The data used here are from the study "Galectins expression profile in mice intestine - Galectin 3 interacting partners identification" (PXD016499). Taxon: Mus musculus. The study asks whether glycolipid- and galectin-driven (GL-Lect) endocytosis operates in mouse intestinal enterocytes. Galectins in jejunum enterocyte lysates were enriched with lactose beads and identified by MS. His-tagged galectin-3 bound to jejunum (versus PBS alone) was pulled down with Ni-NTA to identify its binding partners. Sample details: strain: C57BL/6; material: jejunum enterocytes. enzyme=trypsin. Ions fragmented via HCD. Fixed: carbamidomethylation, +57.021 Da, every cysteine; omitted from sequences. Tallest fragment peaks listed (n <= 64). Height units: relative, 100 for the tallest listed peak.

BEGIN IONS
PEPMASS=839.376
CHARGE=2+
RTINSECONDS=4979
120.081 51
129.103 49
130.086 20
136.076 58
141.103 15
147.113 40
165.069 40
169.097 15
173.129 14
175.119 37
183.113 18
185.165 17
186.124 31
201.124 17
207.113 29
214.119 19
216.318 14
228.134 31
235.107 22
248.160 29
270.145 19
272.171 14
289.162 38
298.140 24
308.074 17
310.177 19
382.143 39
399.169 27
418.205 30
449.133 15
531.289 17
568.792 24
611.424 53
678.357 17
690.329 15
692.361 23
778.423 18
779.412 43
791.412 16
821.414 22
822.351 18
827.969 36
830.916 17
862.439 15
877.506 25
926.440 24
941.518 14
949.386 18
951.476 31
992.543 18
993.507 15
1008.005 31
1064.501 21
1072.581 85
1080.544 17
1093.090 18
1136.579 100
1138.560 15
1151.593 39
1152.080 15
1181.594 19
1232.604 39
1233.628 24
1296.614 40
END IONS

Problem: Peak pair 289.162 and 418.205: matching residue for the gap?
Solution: The gap equals 129.043 and corresponds to glutamate (E), which has a residue mass of 129.043.

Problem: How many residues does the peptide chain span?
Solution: The peptide has 14 residues.

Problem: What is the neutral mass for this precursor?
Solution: Computed: 1676.737 Da. Method: (m/z − 1.00728) × 2.

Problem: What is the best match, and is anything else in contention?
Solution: AYM(+15.99)CPLM(+15.99)TFIEGGR 99%

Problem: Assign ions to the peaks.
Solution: 120.081 F immonium, 136.076 Y immonium, 175.119 y1, 207.113 a2, 235.107 b2, 289.162 y3, 382.143 b3, 418.205 y4, 531.289 y5, 568.792 y10^2+, 678.357 y6, 779.412 y7, 862.439 y8-64, 926.440 y8, 1072.581 y10-64, 1136.579 y10, 1232.604 y11-64, 1296.614 y11

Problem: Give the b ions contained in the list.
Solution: b2 and b3.